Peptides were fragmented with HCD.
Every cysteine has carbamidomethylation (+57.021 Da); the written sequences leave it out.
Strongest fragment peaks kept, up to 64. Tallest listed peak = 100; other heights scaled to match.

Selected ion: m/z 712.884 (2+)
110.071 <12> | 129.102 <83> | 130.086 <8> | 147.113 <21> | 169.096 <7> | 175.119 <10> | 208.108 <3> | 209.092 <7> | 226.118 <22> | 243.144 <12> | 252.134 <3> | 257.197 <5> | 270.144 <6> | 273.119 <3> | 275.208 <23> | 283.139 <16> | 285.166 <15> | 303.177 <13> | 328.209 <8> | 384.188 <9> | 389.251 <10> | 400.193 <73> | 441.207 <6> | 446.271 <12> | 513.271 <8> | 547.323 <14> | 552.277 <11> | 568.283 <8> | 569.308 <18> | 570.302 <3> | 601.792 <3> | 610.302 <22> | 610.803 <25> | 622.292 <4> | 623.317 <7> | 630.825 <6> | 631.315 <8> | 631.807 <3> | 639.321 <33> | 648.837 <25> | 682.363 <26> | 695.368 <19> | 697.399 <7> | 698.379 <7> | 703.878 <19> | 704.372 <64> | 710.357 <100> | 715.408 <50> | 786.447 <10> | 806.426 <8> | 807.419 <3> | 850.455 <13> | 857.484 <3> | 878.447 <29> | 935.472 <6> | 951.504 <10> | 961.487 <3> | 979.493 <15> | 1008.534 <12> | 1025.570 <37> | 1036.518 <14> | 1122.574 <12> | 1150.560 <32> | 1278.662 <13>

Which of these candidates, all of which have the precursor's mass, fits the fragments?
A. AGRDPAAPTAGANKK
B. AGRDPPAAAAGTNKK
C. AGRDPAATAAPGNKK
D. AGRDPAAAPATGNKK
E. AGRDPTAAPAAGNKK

D
b and y ion matches: 13 for A, 13 for B, 15 for C, 20 for D and 11 for E.

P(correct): 99%
Annotation: 129.102 y1-H2O | 130.086 y1-NH3 | 147.113 y1 | 169.096 internal PA | 243.144 internal NK | 252.134 internal PAT-H2O | 257.197 y2-H2O | 270.144 internal PAT | 273.119 internal TGN | 275.208 y2 | 285.166 b3 | 389.251 y3 | 400.193 b4 | 441.207 internal PATGN | 446.271 y4 | 547.323 y5 | 568.283 b6 | 569.308 internal PATGNK | 622.292 b7-NH3 | 630.825 b14-H2O²⁺ | 631.315 b14-NH3²⁺ | 639.321 b7 | 682.363 a8 | 697.399 y7-H2O | 698.379 y7-NH3 | 703.878 p-H2O²⁺ | 704.372 p-NH3²⁺ | 710.357 b8 | 715.408 y7 | 786.447 y8 | 807.419 b9 | 850.455 a10 | 857.484 y9 | 878.447 b10 | 951.504 a11 | 961.487 b11-H2O | 979.493 b11 | 1025.570 y11 | 1036.518 b12 | 1150.560 b13 | 1278.662 b14